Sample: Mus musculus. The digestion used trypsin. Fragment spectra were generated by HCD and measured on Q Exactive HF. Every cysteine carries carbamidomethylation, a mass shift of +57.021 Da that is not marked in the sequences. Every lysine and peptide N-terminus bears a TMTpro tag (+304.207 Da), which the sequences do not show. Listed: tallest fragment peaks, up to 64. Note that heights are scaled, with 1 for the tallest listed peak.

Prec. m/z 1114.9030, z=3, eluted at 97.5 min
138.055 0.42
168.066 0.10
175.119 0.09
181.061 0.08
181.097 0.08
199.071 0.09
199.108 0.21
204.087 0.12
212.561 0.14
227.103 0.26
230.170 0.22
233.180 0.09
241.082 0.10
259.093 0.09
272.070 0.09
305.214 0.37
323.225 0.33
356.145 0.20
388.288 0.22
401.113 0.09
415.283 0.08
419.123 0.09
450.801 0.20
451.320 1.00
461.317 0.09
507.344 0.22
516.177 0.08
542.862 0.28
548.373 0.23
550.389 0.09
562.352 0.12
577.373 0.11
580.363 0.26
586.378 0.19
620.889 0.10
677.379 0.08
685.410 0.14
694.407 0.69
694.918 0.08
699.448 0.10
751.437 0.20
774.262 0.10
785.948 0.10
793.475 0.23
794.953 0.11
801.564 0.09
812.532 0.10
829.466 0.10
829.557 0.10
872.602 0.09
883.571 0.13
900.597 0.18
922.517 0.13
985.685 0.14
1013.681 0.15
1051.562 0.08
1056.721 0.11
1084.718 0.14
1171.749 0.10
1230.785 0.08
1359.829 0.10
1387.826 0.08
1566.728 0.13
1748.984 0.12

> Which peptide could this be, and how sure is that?
RLAALALASSENSSTPEECEEVNEK
Estimated probability: 99%

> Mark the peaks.
ion	m/z
y1	451.320
y2	580.363
y3	694.407
y4	793.475
y5	922.517
y6	1051.562
y10	1566.728
b1	461.317
b3^2+	323.225
b5	829.557
b5^2+	415.283
b6	900.597
b6^2+	450.801
b7	1013.681
b7^2+	507.344
b8	1084.718
b8^2+	542.862
b9	1171.749
b9^2+	586.378
b11	1387.826
b12^2+	751.437
b13^2+	794.953
y2-18	562.352
y3-17	677.379
b4-17	699.448
b5-17	812.532
b6-17	883.571
b9-18^2+	577.373
b10-18^2+	620.889
b11-18^2+	685.410
b13-18^2+	785.948
b14-18^2+	829.466
a5	801.564
a6	872.602
a7	985.685
a8	1056.721
a11	1359.829
internal TP-18	181.097
internal TP	199.108
internal PE	227.103
internal EE-18	241.082
internal EE	259.093
internal PEE	356.145
internal EEC-18	401.113
internal EEC	419.123
internal PEEC	516.177
internal PEECEE	774.262
cleaved tag	305.214